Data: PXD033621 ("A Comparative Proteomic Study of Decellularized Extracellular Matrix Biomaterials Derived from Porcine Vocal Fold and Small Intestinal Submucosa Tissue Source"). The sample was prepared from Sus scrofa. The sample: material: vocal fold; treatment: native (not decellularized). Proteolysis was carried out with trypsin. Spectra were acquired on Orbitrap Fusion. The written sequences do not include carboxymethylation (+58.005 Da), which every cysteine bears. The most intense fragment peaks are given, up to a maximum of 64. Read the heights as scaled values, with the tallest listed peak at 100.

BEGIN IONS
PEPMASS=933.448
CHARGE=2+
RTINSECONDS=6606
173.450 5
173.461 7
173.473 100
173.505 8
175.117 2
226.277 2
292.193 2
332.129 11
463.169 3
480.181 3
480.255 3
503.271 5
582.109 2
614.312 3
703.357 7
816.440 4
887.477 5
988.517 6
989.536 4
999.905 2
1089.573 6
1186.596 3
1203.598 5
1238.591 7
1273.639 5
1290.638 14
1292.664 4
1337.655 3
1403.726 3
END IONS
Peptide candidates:
* AVCMLSNTTAIAEAWAR	0.99
Modifications: only the fixed ones; Bond coverage: 11 of 16; Measured neutral mass: 1864.881 Da; Order taken from the database: A1-C3, A12-E13, A14-A16
Fragment matches:
ion	m/z
y1	175.117
y4	503.271
y6	703.357
y7	816.440
y8	887.477
y9	988.517
y10	1089.573
y11	1203.598
y12	1290.638
y13	1403.726
b3	332.129
b4	463.169
y5-H2O	614.312
y11-NH3	1186.596
y12-NH3	1273.639